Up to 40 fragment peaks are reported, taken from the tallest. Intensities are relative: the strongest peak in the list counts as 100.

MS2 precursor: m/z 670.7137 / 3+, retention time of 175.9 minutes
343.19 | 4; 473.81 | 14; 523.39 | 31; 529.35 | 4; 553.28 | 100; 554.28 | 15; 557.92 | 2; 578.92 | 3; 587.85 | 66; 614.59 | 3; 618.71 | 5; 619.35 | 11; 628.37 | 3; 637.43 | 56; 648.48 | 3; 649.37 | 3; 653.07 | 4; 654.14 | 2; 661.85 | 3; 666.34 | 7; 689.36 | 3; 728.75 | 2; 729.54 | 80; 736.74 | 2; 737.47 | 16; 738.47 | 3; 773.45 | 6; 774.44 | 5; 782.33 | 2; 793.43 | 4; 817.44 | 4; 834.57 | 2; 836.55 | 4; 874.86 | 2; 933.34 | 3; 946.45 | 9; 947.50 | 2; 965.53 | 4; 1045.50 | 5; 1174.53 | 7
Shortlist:
#1 (tmt)-SVLC(cam)QEVEVAIPLPAR | 99%
Mods: a TMT 6/10/11-plex tag on the N-terminus and carbamidomethylation on C4
Chemical formula: C86[13C]4H153N22[15N]O26S
Share of listed intensity explained: 88%
Organism: Homo sapiens
Annotation: 343.19 (y3+), 553.28 (y5+), 666.34 (y6+), 737.47 (y7+), 836.55 (y8+), 965.53 (y9+), 529.35 (b3+), 689.36 (b4+), 817.44 (b5+), 946.45 (b6+), 473.81 (b6++), 1045.50 (b7+), 523.39 (b7++), 1174.53 (b8+), 587.85 (b8++), 637.43 (b9++), 729.54 (b11++), 834.57 (b13++), 648.48 (y6-H2O+), 578.92 (b8-H2O++), 628.37 (b9-H2O++), 554.28 (y5+ iso1), 738.47 (y7+ iso1)

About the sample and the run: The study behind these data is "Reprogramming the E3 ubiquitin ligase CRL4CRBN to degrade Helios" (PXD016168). Taxonomy: Homo sapiens. Sample details: run type: fraction series; strain: Jurkat; material: cells; health: T-cell acute lymphoblastic leukemia cell line; time: 4 hours; tmt channels: vehicle (DMSO) x3, ALV1 1 µM, ALV2 1 µM; fraction: 5. Protease: trypsin. Fragmentation: CID; instrument: Orbitrap Fusion Lumos. Fragments were measured at unit resolution, so match them within 0.5 m/z.